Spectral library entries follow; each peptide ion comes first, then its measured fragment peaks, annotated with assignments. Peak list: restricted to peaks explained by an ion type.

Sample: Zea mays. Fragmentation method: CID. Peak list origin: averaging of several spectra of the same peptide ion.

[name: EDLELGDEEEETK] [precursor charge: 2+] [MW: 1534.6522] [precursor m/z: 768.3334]
m/z       RA        Annotation
-----------------------------
245.073   8         b2
340.143   9         b3-H2O
358.154   16        b3
459.200   6         a4
469.184   19        b4-H2O
487.195   32        b4
506.236   6         y4
572.285   6         a5
582.267   6         b5-H2O
600.278   15        b5
635.278   8         y5
646.288   6         y11 2+
657.301   5         b6
759.316   6         precursor-H2O 2+
764.320   11        y6
879.345   16        y7
918.357   5         y8-H2O
936.366   100       y8
1049.450  55        y9
1178.490  17        y10
END
P(correct): 99%

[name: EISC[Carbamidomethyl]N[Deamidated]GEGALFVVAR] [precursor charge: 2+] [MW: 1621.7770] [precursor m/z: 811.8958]
m/z       RA        Annotation
-----------------------------
215.136   11        a2
246.152   17        y2
312.149   11        b3-H2O
345.220   35        y3
444.286   33        y4
472.180   11        b4-H2O
490.189   11        b4
591.353   50        y5
605.216   10        b5
644.222   11        b6-H2O
647.306   52        y12 2+
662.234   11        b6
681.815   15        y13-H2O 2+
690.822   100       y13 2+
704.436   48        y6
773.269   15        b7-H2O
775.473   20        y7
791.276   20        b7
802.876   15        precursor-H2O 2+
830.286   11        b8-H2O
832.492   87        y8
901.324   16        b9-H2O
919.335   14        b9
961.534   25        y9
1014.409  10        b10-H2O
1018.555  29        y10
1032.417  11        b10
1133.579  61        y11
1293.610  11        y12
1380.640  14        y13
END
P(correct): 99%

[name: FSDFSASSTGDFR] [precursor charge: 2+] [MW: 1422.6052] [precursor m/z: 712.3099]
m/z       RA        Annotation
-----------------------------
235.105   15        b2
322.180   15        y2
332.117   25        b3-H2O
437.161   8         int. SDFS
469.202   28        a4
494.231   13        y4
497.194   18        b4
556.229   9         a5
566.217   14        b5-H2O
584.225   22        b5
637.263   10        b6-H2O
655.267   12        b6
682.304   47        y6
703.304   25        precursor-H2O 2+
703.785   12        precursor-NH3 2+
724.280   6         b7-H2O
742.304   5         b7
769.336   86        y7
840.371   73        y8
927.402   100       y9
1074.468  30        y10
1102.426  4         b11
1189.500  21        y11
1276.542  8         y12
END
P(correct): 99%